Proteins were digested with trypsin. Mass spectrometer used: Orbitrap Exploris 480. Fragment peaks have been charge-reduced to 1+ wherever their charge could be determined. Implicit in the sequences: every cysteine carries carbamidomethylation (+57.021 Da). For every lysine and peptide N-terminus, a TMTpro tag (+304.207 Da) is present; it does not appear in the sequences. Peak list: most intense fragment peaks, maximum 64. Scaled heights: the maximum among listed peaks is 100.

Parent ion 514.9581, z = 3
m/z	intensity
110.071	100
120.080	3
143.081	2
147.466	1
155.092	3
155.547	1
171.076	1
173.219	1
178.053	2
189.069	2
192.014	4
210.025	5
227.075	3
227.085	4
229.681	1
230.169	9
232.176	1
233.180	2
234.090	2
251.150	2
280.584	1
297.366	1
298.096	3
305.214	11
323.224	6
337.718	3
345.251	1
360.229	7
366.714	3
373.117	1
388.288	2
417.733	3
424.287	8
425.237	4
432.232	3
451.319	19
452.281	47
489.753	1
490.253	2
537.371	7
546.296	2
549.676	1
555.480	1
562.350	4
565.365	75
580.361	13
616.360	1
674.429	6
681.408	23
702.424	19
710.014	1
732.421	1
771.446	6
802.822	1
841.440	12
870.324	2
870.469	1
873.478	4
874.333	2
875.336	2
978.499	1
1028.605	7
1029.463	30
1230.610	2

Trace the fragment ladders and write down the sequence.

From precursor m/z 514.9581 and charge 3+, the neutral mass comes to 1541.852 Da.

y series, C-terminal end first, starting from the mass of water plus a proton (19.018):
y1 451.319: +432.301 = K(+304.21)
y2 580.361: +129.042 = E
y3 681.408: +101.047 = T
y4 841.440: +160.032 = C(+57.02)
y5 978.499: +137.059 = H
MH+ - last y ion: 564.36 = a gap (could be F + L/I, after taking off the terminal +304.21, in either order)

Here is the b series, read from the N-terminus and starting from a proton (1.007):
b1 452.281: +451.274 = F with the terminal +304.21
b2 565.365: +113.084 = L/I
b3 702.424: +137.059 = H

The match is the peptide FLHCTEK. Its calculated mass is 1541.852 Da. The ladders do not distinguish L from I.

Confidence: 99%
Marked peaks: 451.319 [y1+ +K], 580.361 [y2+ +E], 681.408 [y3+ +T], 841.440 [y4+ +C], 978.499 [y5+ +H], 489.753 [y5++], 546.296 [y6++ +L], 452.281 [b1+ +F], 565.365 [b2+ +L], 702.424 [b3+ +H], 562.350 [y2-H2O+], 424.287 [a1+], 537.371 [a2+], 674.429 [a3+], 251.150 [int LH], 298.096 [int HC], 110.071 [imm H], 120.080 [imm F], 305.214 [intact tag]